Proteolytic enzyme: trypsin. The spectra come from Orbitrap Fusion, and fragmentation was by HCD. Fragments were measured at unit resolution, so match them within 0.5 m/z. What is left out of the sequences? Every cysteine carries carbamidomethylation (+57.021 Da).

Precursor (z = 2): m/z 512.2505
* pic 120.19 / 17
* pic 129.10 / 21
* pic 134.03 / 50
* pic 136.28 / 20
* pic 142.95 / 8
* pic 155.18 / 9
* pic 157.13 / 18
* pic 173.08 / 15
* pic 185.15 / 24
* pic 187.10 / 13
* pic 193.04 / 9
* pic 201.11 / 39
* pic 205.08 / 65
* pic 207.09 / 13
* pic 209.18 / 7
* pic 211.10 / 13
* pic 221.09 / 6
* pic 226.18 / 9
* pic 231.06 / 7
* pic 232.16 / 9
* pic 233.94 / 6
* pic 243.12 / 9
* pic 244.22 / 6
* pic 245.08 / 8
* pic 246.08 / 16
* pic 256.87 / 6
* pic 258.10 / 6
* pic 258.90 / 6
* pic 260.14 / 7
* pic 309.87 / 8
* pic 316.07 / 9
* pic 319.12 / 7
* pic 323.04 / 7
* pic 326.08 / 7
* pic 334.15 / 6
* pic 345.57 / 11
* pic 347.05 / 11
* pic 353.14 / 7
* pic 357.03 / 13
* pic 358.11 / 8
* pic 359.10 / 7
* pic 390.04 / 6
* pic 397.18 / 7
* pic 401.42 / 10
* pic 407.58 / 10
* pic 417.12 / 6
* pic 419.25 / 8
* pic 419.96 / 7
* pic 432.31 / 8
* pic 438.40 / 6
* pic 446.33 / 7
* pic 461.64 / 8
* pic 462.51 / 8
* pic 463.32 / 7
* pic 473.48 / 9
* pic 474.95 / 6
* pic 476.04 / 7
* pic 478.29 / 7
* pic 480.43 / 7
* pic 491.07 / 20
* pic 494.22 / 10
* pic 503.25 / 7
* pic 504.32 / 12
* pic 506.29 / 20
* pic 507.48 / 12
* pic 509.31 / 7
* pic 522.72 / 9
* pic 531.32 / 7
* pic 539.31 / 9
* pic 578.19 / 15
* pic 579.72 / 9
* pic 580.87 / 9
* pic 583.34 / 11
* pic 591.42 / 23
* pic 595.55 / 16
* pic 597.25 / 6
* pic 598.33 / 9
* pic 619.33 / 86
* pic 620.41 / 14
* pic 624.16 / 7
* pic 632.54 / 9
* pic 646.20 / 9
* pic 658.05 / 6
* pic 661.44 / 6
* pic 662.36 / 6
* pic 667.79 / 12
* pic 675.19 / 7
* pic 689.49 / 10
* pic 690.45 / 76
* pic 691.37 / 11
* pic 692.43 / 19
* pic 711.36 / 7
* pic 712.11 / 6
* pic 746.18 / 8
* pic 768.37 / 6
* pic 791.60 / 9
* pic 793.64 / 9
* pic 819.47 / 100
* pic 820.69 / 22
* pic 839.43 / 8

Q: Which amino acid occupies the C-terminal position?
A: Residue: aspartate (D).

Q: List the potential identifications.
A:
#1 RFAMLAEAD - 99%

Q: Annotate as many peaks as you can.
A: 134.03: y1+ | 205.08: y2+ | 334.15: y3+ | 506.29: b4+ | 619.33: b5+ | 690.45: b6+ | 819.47: b7+ | 187.10: y2-H2O+ | 129.10: a1+ | 478.29: a4+ | 120.19: imm. F | 620.41: b5+ M+1 | 691.37: b6+ M+1